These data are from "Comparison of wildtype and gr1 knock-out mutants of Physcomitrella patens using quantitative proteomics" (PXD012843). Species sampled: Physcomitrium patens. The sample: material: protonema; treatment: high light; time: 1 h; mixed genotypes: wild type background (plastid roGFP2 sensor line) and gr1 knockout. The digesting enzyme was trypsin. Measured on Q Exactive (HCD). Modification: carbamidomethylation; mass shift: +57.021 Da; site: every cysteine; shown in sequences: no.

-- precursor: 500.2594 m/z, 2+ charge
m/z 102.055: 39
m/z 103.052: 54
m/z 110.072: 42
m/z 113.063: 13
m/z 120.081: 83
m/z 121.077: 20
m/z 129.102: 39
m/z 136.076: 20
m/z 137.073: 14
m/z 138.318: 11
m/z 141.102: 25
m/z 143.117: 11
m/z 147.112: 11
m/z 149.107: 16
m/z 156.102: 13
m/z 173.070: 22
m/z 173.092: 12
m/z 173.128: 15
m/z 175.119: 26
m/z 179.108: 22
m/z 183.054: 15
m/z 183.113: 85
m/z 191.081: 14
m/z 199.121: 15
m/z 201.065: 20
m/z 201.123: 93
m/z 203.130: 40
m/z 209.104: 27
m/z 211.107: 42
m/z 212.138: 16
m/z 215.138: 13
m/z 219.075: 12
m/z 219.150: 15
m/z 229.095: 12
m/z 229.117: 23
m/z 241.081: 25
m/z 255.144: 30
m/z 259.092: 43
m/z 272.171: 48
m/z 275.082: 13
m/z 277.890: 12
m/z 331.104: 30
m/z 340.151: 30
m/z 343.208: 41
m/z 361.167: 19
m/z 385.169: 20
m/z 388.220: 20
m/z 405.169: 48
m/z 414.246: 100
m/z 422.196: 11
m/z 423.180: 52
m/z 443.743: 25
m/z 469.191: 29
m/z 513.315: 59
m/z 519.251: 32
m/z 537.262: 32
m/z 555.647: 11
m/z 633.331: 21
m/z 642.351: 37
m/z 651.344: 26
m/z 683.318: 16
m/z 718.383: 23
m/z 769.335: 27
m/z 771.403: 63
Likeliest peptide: EVEEVAAPR
Probability correct: 99%
Molecular formula: C42H70N12O16; Intensity explained: 35%; Backbone bonds with an ion: 7 of 8; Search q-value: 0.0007; From protein: Uncharacterized protein (PHYPA_014647, A0A2K1JTM7); Precursor neutral mass: 998.504 Da; Stretches of unproven order: E1-V2
Peak assignments:
m/z 102.055: a1
m/z 175.119: y1
m/z 201.123: a2
m/z 211.107: b2-H2O
m/z 229.117: b2
m/z 255.144: y2-NH3
m/z 272.171: y2
m/z 340.151: b3-H2O
m/z 343.208: y3
m/z 414.246: y4
m/z 469.191: b4-H2O
m/z 513.315: y5
m/z 642.351: y6
m/z 771.403: y7